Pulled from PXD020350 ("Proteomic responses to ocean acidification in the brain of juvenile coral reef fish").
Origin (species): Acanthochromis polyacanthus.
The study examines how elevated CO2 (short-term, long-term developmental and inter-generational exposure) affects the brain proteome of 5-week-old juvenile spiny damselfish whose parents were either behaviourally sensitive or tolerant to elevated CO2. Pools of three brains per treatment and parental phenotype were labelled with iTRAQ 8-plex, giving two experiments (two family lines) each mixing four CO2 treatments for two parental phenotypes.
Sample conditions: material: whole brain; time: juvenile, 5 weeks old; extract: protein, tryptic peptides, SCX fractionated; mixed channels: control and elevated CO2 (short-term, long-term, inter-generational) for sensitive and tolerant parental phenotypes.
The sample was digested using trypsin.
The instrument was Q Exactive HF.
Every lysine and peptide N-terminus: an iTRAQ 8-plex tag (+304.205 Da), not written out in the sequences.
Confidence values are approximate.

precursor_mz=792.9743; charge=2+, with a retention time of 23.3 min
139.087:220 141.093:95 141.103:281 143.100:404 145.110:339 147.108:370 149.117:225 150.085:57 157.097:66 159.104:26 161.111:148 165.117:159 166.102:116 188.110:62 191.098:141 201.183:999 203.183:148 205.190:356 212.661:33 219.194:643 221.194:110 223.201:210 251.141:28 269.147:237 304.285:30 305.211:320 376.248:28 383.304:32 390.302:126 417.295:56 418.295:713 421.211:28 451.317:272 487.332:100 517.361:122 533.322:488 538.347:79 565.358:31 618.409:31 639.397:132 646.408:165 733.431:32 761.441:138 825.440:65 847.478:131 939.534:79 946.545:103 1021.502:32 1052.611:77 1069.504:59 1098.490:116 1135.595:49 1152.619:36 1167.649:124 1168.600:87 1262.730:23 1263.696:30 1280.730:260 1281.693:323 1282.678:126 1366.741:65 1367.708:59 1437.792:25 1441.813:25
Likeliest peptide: IDLSNVTSK
Reliability: high
Next best: none
Mods: only the fixed ones; Precursor mass error: -0.2 ppm; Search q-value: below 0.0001; Observed mass: 1583.934 Da
What each peak is: 305.21 tag ion; 390.30 a1; 418.30 b1; 451.32 y1; 533.32 b2; 538.35 y2; 618.41 a3; 639.40 y3; 646.41 b3; 733.43 b4; 847.48 b5; 939.53 y6; 946.55 b6; 1052.61 y7; 1167.65 y8